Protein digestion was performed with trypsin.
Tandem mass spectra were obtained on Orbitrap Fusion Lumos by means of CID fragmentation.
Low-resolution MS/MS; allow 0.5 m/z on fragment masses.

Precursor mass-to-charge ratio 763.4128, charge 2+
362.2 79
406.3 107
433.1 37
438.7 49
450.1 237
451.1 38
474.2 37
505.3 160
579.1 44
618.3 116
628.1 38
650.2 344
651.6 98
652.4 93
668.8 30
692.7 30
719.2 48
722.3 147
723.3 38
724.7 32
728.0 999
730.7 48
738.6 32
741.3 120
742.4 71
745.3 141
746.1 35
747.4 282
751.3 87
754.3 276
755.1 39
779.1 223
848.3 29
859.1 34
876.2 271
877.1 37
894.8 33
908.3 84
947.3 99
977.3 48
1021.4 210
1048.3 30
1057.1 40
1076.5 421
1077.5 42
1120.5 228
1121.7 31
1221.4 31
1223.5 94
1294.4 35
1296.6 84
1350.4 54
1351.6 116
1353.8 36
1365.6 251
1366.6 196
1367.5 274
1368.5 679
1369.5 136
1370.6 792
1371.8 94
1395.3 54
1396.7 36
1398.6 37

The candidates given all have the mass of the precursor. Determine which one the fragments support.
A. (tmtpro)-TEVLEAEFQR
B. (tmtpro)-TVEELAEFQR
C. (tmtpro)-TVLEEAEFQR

Choice C ((tmtpro)-TVLEEAEFQR). b and y ions that find a matching peak: 12 for A, 12 for B and 16 for C.

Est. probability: 0.99
Marked peaks:
y3 450.1
y4 579.1
y5 650.2
y6 779.1
y7 908.3
y8 1021.4
y9 1120.5
b1 406.3
b2 505.3
b3 618.3
b4 747.4
b6 947.3
b7 1076.5
b8 1223.5
b9 1351.6
y3-NH3 433.1
precursor-H2O²⁺ 754.3
y3+i 451.1
b7+i 1077.5